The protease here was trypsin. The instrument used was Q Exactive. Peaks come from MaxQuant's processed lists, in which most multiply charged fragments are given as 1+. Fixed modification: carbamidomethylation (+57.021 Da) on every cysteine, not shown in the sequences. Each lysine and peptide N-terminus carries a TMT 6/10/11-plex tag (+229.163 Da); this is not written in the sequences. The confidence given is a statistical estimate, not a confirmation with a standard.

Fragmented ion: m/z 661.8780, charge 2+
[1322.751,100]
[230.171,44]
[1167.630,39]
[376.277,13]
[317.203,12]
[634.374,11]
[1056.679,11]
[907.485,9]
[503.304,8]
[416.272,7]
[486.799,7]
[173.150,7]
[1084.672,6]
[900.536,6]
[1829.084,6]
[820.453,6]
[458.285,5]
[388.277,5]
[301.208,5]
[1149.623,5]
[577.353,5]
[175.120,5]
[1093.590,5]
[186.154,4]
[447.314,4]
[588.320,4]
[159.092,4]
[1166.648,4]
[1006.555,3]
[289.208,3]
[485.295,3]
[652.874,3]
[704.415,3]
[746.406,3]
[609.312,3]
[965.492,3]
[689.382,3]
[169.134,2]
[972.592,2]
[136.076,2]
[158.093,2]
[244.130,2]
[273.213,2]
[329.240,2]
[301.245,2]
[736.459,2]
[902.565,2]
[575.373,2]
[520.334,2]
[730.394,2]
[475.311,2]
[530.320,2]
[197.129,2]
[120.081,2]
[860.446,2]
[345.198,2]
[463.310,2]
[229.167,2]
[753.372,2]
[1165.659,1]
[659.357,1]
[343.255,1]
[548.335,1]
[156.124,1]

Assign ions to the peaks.
376.277 [y1], 463.310 [y2], 520.334 [y3], 577.353 [y4], 634.374 [y5], 820.453 [y6], 907.485 [y7], 1006.555 [y8], 317.203 [b1], 416.272 [b2], 503.304 [b3], 689.382 [b4], 746.406 [b5], 860.446 [b7], 485.295 [b3-H2O], 289.208 [a1], 388.277 [a2], 475.311 [a3], 652.874 [precursor-H2O^2+], 1322.751 [precursor], 159.092 [Imm-W], 230.171 [tag ion]

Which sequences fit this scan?
SVSWGGGSK
Certainty: almost certain

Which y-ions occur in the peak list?
y1, y2, y3, y4, y5, y6, y7 and y8.

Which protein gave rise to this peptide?
Probable extra-cytoplasmic solute receptor,putative component of transport system, tripartite tricarboxylate transport (TTT) family (H16_A3718, Q0K5E7), residues 153 to 161.

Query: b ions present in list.
b1, b2, b3, b4, b5 and b7.